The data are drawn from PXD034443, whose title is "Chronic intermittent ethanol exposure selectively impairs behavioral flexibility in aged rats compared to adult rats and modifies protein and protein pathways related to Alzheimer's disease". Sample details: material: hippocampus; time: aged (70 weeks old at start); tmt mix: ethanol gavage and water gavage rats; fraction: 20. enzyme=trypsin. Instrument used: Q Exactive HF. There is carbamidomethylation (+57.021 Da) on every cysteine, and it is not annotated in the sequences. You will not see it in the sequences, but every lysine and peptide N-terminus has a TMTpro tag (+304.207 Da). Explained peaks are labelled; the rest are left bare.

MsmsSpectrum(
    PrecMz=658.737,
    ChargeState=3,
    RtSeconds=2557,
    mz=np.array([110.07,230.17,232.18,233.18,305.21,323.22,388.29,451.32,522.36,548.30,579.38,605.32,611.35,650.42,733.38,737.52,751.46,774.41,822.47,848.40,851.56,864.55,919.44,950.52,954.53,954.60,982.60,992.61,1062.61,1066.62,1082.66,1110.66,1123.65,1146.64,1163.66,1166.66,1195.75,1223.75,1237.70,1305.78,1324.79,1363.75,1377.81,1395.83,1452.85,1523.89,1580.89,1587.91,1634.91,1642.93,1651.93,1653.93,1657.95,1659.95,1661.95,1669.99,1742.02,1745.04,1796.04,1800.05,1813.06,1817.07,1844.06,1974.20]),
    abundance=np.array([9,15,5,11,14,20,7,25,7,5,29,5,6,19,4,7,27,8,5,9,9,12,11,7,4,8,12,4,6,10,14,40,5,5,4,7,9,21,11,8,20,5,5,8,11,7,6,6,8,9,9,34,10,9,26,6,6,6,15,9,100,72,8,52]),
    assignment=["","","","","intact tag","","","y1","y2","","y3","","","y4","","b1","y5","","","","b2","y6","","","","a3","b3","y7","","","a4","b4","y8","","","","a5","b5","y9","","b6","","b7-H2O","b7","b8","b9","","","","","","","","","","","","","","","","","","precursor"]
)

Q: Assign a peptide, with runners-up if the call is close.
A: KNMQLTAGAK
Assignment confidence: 99%

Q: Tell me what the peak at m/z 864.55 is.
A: The identity of the m/z 864.55 peak is y6: the last 6 residues (LTAGAK), charge 1+.

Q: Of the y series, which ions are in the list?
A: y1, y2, y3, y4, y5, y6, y7, y8 and y9.

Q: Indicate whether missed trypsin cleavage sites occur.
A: The enzyme failed to cut after K1, giving a count of 1.

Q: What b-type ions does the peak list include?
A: b1, b2, b3, b4, b5, b6, b7, b8 and b9.